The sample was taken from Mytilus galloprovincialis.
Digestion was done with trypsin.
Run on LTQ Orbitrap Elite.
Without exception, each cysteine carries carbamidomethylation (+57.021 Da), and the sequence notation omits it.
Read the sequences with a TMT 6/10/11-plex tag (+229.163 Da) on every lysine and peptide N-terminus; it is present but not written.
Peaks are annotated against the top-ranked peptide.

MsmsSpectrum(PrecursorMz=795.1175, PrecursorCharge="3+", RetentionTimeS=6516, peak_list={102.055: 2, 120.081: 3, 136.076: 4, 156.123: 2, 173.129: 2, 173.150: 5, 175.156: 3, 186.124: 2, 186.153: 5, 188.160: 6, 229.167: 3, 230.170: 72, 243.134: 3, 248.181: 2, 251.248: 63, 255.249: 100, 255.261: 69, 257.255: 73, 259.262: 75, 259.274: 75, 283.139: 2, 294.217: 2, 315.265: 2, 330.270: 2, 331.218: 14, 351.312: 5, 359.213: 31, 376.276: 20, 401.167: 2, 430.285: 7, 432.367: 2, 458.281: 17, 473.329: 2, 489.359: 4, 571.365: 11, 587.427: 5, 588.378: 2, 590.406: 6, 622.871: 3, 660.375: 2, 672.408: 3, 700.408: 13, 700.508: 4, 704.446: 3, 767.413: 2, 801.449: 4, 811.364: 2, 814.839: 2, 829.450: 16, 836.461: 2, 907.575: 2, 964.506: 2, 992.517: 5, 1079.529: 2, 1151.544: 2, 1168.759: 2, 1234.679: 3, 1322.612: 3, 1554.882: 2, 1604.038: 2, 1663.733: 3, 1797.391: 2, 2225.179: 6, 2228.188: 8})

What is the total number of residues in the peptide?
The peptide is 14 residues long.

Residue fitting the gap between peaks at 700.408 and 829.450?
The separation is 129.042, consistent with glutamate (E) at residue mass 129.043.

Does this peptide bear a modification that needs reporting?
No, nothing to report.

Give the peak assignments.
{"376.276": "y1", "489.359": "y2", "590.406": "y3", "704.446": "y4", "588.378": "y6²⁺", "1554.882": "y9", "359.213": "b1", "458.281": "b2", "571.365": "b3", "700.408": "b4", "829.450": "b5", "992.517": "b6", "331.218": "a1", "430.285": "a2", "672.408": "a4", "102.055": "imm. E", "136.076": "imm. Y", "230.170": "tag ion"}

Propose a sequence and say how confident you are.
EVLEEYSENKNTLK
Chance of being right: 0.99

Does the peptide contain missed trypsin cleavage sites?
The chain stayed uncut after K10, which makes 1.

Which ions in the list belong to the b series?
b1, b2, b3, b4, b5 and b6.

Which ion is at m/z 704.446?
That's y4 at m/z 704.446, in other words the last 4 residues (NTLK), charge 1+.

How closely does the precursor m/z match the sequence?
The theoretical m/z is 795.1156, which gives an error of +2.3 ppm.